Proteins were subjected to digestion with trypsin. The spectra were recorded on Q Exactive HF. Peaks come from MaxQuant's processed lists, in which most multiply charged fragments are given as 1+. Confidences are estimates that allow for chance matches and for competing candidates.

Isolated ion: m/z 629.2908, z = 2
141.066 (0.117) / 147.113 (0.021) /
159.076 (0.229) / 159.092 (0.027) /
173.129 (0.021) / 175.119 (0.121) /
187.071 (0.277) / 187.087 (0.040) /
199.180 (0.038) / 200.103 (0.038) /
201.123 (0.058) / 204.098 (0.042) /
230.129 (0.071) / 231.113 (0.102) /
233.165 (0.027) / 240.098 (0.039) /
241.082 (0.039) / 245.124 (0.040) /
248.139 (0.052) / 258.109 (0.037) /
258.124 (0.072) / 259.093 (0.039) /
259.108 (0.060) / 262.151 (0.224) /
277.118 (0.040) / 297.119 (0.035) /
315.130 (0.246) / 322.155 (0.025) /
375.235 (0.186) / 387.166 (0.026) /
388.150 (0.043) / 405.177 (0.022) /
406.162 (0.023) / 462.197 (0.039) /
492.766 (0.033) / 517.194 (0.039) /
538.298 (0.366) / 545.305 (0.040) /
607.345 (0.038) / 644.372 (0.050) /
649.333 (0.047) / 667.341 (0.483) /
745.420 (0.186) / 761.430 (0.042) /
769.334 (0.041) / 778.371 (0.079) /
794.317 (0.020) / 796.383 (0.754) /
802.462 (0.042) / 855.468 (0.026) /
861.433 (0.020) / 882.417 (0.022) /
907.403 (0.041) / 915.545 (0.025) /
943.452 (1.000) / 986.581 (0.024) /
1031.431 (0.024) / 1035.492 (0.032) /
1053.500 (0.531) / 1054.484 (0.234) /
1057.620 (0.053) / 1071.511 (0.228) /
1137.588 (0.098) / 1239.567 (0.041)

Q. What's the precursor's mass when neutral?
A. (m/z − 1.00728) × 2 = 1256.567 Da.

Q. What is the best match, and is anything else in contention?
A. {"GEQFEEYLSR": "99%"}

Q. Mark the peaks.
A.
a2: 159.08
int(LS-CO): 173.13
y1: 175.12
b2: 187.07
int(LS): 201.12
int(EQ-H2O): 240.10
int(EE-H2O): 241.08
y2-NH3: 245.12
int(EQ): 258.11
int(EE): 259.09
int(FE-H2O): 259.11
y2: 262.15
int(FE): 277.12
b3-H2O: 297.12
b3: 315.13
y3: 375.24
int(EQF-H2O): 387.17
int(FEE-H2O): 388.15
int(EQF): 405.18
int(FEE): 406.16
b4: 462.20
y4: 538.30
y5-H2O: 649.33
y5: 667.34
y6-H2O: 778.37
y6: 796.38
y7: 943.45
y8-H2O: 1053.50
y8-NH3: 1054.48
y8: 1071.51

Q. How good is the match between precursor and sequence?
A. The m/z calculates to 629.2909, so the error is -0.2 ppm.

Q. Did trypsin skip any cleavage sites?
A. Zero.

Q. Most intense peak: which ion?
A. Identity of m/z 943.452: y7 - the last 7 residues (FEEYLSR), charge 1+.